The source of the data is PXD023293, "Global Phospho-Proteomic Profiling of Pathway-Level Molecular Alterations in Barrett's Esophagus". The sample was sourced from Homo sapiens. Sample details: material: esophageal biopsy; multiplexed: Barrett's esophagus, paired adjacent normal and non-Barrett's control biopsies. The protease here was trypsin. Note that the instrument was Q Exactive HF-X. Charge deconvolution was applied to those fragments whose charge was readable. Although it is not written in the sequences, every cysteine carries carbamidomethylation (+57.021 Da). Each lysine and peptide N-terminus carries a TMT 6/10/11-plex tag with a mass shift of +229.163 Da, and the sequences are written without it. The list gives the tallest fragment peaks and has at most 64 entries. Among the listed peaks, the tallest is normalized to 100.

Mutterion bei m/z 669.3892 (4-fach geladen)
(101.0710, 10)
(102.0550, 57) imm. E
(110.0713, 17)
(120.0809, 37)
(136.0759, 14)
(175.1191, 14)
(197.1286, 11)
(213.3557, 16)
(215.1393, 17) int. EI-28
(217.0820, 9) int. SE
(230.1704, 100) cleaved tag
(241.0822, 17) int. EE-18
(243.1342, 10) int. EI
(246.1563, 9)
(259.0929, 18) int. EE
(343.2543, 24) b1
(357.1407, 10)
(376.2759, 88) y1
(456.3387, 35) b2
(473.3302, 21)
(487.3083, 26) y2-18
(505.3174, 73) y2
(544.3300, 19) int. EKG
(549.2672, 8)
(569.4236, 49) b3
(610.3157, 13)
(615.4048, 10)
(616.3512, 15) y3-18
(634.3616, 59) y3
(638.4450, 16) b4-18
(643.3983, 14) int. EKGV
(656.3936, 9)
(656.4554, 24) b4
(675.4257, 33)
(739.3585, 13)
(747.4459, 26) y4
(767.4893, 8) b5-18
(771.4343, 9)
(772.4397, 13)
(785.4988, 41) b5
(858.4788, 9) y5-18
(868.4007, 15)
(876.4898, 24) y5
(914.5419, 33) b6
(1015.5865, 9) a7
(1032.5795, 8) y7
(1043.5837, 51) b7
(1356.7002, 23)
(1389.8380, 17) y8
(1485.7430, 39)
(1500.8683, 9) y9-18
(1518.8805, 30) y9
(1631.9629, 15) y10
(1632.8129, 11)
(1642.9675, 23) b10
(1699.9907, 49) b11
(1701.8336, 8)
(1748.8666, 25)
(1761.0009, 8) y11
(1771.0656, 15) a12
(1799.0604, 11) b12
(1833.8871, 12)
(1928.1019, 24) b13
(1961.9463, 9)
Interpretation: LLLSEEEIEKGVEIEEK
Conf.: near certain
Mass error: -0.7 ppm
Matched intensity: 72%
Backbone bonds with an ion: 16 of 16
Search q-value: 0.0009
Source protein: Phosphopantothenate--cysteine ligase (PPCS, Q9HAB8)
Residues: 278-294
Taxon: Homo sapiens
Residues the ladder does not order: none